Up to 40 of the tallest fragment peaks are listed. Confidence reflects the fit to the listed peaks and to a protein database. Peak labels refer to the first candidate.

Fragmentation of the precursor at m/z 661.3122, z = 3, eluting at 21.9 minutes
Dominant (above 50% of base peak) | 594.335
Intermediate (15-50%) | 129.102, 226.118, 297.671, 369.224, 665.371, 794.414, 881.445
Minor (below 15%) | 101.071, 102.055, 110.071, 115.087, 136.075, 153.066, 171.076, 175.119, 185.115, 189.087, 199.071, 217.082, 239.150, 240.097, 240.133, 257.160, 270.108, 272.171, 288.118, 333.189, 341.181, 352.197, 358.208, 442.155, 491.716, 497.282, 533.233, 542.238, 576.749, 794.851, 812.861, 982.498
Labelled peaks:
y1 +R	175.119
y2 +P	272.171
y3 +P	369.224
y3++	185.115
y4 +Q	497.282
y5 +P	594.335
y5++	297.671
y6 +A	665.371
y6++	333.189
y7 +E	794.414
y8 +S	881.445
y9 +T	982.498
y17++	812.861
b2 +QK	257.160
b3 +T	358.208
y3-NH3	352.197
b2-H2O	239.150
b2-NH3	240.133
b3-NH3	341.181
b11-H2O++	491.716
b12-H2O++	542.238
a1	101.071
internal-ST-H2O	171.076
internal-ST	189.087
internal-SE-H2O	199.071
internal-SE	217.082
internal-PQ	226.118
internal-PGN(+0.98)	270.108
internal-SEA	288.118
internal-PGN(+0.98)GD	442.155
immonium E	102.055
First choice: QKTPGN(+0.98)GDGGSTSEAPQPPR (confidence 99%)
Theoretical neutral mass: 1980.9137 Da
Precursor mass error: +0.5 ppm
Intensity explained: 89%
Protein: Mortality factor 4-like protein 2 (MORF4L2, Q15014)
Location: 80-99
Protein's organism: Homo sapiens
Measured neutral mass: 1980.915 Da
Order not fixed by the main ion series: Q1-K2, P4-S11

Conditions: The sample was obtained from Homo sapiens. Protease used: trypsin. Fragmentation = HCD.